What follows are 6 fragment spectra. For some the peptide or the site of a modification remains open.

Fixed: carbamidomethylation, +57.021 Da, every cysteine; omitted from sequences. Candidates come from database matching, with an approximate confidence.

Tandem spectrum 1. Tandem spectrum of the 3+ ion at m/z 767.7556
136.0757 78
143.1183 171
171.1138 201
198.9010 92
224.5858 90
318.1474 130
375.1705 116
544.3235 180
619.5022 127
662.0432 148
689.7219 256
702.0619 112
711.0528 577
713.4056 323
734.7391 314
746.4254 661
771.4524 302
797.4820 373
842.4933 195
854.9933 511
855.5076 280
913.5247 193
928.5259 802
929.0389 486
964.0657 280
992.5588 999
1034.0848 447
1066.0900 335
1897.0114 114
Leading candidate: VAM[Oxidation]GAFDKTRPVVAAGAVGLAQR
Conf.: strong
Mods: oxidation on M3
Precursor neutral mass: 2300.245 Da
Explained peaks: 143.1183 (a2), 171.1138 (b2), 318.1474 (b3), 375.1705 (b4), 544.3235 (y5), 662.0432 (y20 3+), 711.0528 (y21 3+), 734.7391 (y22 3+), 746.4254 (prec-CH4SO 3+), 771.4524 (y8), 797.4820 (y16 2+), 842.4933 (y9), 854.9933 (y17 2+), 913.5247 (y10), 928.5259 (y18 2+), 964.0657 (y19 2+), 992.5588 (y20 2+), 1034.0848 (y21-CH4SO 2+), 1066.0900 (y21 2+)

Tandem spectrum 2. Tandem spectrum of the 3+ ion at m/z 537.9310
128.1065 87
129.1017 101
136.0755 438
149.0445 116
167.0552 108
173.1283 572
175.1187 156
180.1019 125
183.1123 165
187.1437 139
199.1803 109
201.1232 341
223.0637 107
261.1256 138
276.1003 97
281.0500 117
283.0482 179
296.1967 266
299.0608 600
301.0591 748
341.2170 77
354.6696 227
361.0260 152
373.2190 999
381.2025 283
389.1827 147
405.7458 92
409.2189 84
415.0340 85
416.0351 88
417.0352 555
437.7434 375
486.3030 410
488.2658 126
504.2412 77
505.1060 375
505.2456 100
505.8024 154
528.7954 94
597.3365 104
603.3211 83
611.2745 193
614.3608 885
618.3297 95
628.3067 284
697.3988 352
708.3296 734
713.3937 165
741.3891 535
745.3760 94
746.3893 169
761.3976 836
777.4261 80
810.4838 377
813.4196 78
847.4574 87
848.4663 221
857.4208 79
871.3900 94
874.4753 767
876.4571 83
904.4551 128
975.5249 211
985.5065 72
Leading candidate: ERPSSAIYPSDSFR
Conf.: strong
Mods: none
Precursor neutral mass: 1610.771 Da
Explained peaks: 136.0755 (imm Y), 175.1187 (y1), 354.6696 (y6 2+), 409.2189 (y3), 611.2745 (y5), 628.3067 (b6), 708.3296 (y6), 713.3937 (a7), 741.3891 (b7), 871.3900 (y7), 876.4571 (a8), 904.4551 (b8)

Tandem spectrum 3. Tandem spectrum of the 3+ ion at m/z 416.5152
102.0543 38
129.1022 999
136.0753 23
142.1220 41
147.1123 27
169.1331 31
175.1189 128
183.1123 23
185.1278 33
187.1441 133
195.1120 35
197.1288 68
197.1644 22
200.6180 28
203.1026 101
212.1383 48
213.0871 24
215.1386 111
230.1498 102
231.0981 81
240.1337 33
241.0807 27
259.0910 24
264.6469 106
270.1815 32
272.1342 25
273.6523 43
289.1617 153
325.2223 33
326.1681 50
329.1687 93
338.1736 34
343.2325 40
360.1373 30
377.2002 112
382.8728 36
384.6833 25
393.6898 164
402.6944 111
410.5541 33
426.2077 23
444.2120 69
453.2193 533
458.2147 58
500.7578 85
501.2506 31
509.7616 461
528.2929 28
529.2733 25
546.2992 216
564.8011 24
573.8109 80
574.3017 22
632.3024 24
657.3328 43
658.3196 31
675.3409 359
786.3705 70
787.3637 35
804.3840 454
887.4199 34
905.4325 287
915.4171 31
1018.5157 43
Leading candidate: [Gln->pyro-Glu]-QADM[Oxidation]QEEKNR
Conf.: strong
Mods: cyclisation to pyroglutamate on the N-terminus and oxidation on M4
Precursor neutral mass: 1246.524 Da
Explained peaks: 102.0543 (imm E), 175.1189 (y1), 200.6180 (y3-NH3 2+), 264.6469 (y4-H2O 2+), 272.1342 (y2-NH3), 273.6523 (y4 2+), 289.1617 (y2), 329.1687 (y5-H2O 2+), 338.1736 (y5 2+), 393.6898 (y6-NH3 2+), 528.2929 (y4-H2O), 529.2733 (y4-NH3), 546.2992 (y4), 657.3328 (y5-H2O), 658.3196 (y5-NH3), 675.3409 (y5), 786.3705 (y6-NH3)

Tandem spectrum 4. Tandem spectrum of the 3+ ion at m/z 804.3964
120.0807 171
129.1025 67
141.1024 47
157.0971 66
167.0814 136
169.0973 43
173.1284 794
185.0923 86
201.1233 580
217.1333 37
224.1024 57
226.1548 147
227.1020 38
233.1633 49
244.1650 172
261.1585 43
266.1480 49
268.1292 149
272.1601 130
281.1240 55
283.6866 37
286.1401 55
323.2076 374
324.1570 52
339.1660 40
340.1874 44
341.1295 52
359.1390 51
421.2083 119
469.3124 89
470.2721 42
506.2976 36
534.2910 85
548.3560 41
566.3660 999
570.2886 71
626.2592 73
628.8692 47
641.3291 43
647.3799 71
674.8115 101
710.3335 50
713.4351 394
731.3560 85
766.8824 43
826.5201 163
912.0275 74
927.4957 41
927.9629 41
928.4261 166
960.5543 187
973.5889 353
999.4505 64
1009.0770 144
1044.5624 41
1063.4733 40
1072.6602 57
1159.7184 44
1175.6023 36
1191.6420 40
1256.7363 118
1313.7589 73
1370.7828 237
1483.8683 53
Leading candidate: KSPSPGYPLVCVTPCDPHFPR
Conf.: weak
Alternative assignments: KCPYCPDRFHNGIGLANHVR - very weak
Precursor neutral mass: 2410.167 Da
Explained peaks (first sequence): 120.0807 (imm F), 157.0971 (b3 2+), 927.4957 (b9), 928.4261 (y7)

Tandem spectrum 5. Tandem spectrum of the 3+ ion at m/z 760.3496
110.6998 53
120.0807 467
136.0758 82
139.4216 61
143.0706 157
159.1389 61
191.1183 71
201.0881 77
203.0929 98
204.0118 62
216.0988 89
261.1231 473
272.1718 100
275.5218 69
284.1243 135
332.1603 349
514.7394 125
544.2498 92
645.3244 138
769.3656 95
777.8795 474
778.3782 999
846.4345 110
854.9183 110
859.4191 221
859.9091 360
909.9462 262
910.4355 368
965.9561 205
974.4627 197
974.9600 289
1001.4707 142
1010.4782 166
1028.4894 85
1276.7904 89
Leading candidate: [Acetyl]-AFAETYPAASSLPNGDCGRPR
Conf.: strong
Mods: acetylation on the N-terminus
Precursor neutral mass: 2278.027 Da
Explained peaks: 120.0807 (imm F), 136.0758 (imm Y), 201.0881 (AE internal), 261.1231 (b2), 272.1718 (y2), 332.1603 (b3), 514.7394 (y9 2+), 544.2498 (b5-H2O), 645.3244 (y5), 769.3656 (y15-NH3 2+), 777.8795 (y15 2+), 859.4191 (y16 2+), 909.9462 (y17 2+), 965.9561 (y18-NH3 2+), 974.4627 (y18 2+), 974.9600 (y18 2+ isotope), 1001.4707 (y19-NH3 2+), 1010.4782 (y9-H2O), 1028.4894 (y9)

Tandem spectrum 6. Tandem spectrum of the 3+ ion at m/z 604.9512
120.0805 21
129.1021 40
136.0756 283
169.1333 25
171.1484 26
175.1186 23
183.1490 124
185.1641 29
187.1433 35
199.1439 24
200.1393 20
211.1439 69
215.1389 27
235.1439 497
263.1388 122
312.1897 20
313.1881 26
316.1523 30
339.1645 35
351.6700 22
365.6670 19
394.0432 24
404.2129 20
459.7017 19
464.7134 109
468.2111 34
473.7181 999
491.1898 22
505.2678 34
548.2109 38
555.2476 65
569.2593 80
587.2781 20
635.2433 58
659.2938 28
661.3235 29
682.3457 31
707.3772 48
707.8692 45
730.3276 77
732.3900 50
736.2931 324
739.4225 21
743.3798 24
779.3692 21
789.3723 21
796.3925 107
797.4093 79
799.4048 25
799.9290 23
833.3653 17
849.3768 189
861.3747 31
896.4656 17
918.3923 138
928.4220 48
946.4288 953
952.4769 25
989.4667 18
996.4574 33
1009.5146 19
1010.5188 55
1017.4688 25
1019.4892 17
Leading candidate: CDRNLAMGVNLTSM[Oxidation]SK
Conf.: strong
Mods: oxidation on M14
Precursor neutral mass: 1811.832 Da
Explained peaks: 129.1021 (y1-H2O), 365.6670 (b6 2+), 404.2129 (y4-CH4SO), 459.7017 (b8 2+), 468.2111 (y4), 569.2593 (y5), 659.2938 (b5), 682.3457 (y6), 730.3276 (b6), 732.3900 (y7-CH4SO), 779.3692 (y7-NH3), 796.3925 (y7), 861.3747 (b7), 918.3923 (b8), 952.4769 (y9), 989.4667 (a9), 1017.4688 (b9)

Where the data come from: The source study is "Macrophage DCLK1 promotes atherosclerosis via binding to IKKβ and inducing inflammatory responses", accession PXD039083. The sample material stems from Homo sapiens. Experimental condition: strain: HEK293T; material: cell lysate immunoprecipitate; genotype: Flag-DCLK1 overexpression; extract: co-immunoprecipitation. The digestion used trypsin. Spectra from Q Exactive Plus, fragmentation method HCD.